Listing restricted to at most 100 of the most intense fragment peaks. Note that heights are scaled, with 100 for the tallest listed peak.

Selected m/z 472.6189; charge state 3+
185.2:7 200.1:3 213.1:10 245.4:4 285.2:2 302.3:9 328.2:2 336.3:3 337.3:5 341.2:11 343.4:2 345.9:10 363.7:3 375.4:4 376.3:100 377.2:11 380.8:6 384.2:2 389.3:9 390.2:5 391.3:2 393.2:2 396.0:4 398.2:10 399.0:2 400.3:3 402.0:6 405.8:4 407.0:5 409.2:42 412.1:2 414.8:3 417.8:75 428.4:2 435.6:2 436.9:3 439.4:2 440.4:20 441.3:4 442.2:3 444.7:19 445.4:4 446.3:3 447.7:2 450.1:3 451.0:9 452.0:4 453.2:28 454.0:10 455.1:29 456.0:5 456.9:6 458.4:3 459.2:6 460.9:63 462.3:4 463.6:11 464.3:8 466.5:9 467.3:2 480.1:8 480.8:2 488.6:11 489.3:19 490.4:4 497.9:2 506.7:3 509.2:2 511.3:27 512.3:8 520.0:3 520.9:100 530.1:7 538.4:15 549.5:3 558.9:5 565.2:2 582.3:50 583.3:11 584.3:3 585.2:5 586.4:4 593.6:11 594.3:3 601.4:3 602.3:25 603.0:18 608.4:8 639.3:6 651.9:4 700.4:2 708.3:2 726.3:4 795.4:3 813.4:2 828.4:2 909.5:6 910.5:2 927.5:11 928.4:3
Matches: {"VIQVAAGSSNLK[TMT6plex]": "almost certain, 99%"}
Molecular formula: C59[13C]4H111N16[15N]O19; Error: +0.1 ppm; Matched intensity: 55%; Bonds covered: 10 of 11; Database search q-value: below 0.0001; Protein match: Aldehyde dehydrogenase, mitochondrial (ALDH2, P05091); Protein positions: 269-280; Species: Homo sapiens; Neutral mass: 1414.835 Da
Assigned peaks: 376.3 [y1]; 489.3 [y2]; 302.3 [y3++]; 345.9 [y4++]; 389.3 [y5++]; 417.8 [y6++]; 453.2 [y7++]; 488.6 [y8++]; 538.4 [y9++]; 602.3 [y10++]; 213.1 [b2]; 341.2 [b3]; 511.3 [b5]; 582.3 [b6]; 639.3 [b7]; 726.3 [b8]; 813.4 [b9]; 927.5 [b10]; 520.9 [b11++]; 398.2 [b9-H2O++]; 185.2 [a2]; 377.2 [y1 iso1]; 490.4 [y2 iso1]; 512.3 [b5 iso1]; 583.3 [b6 iso1]; 928.4 [b10 iso1]

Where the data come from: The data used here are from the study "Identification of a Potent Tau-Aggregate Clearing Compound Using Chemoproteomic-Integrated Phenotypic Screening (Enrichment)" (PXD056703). Sample from Homo sapiens. Live SH-SY5Y cells treated with probe (5 µM) ± competitor (25 µM) 30 min; lysis, CuAAC click to biotin-azide, MeOH/CHCl3 precipitation, reduction/alkylation, streptavidin enrichment, on-bead trypsin digestion, TMT labelling, fractionation; Orbitrap Fusion Lumos. Sample details: strain: SH-SY5Y; material: cell lysate; extract: streptavidin enrichment of probe-labelled proteins. Protein digestion was performed with trypsin. Fragmentation was carried out by CID, with Orbitrap Fusion Lumos as the instrument. Fragment m/z values are accurate only to about 0.5.